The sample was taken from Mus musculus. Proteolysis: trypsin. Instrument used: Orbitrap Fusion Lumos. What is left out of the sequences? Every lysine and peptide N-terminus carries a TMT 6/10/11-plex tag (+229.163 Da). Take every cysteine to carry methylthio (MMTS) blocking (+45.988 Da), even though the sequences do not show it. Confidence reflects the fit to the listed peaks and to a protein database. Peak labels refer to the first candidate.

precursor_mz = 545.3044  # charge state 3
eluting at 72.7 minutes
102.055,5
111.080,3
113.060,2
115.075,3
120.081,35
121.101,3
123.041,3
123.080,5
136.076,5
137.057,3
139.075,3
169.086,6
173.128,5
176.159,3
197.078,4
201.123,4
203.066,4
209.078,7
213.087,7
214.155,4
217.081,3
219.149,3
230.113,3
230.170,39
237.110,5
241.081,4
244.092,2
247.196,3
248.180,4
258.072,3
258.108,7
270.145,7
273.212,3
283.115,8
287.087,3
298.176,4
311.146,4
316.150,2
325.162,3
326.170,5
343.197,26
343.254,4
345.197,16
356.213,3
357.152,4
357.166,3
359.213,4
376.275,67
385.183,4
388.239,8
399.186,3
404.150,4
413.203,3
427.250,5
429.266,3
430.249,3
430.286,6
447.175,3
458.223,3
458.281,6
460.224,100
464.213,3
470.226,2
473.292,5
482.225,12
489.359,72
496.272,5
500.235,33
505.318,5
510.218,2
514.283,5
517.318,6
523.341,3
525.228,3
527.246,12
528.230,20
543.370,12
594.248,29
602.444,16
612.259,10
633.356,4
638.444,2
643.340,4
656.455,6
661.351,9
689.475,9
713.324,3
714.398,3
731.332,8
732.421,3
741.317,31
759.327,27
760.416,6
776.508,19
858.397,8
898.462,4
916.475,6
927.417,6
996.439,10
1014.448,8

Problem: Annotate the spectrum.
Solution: 376.28 is y1 +K, 489.36 is y2 +L, 602.44 is y3 +L, 689.48 is y4 +S, 776.51 is y5 +S, 525.23 is b3 +GS(+79.97)A, 612.26 is b4 +S, 759.33 is b5 +F, 858.40 is b6 +V, 356.21 is b2-H3PO4, 427.25 is b3-H3PO4, 514.28 is b4-H3PO4, 594.25 is b4-H2O, 661.35 is b5-H3PO4, 741.32 is b5-H2O, 760.42 is b6-H3PO4, 927.42 is b7-H2O, 1014.45 is b8-H2O, 731.33 is a5, 120.08 is imm. F, 230.17 is whole tag

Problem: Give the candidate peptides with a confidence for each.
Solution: GS(+79.97)ASFVSSLLK (99%)

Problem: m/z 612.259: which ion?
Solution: Peak m/z 612.259 -> b4: the first 4 residues (GSAS), charge 1+.

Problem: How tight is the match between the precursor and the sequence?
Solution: Against the calculated m/z of 545.3037, the error is +1.2 ppm.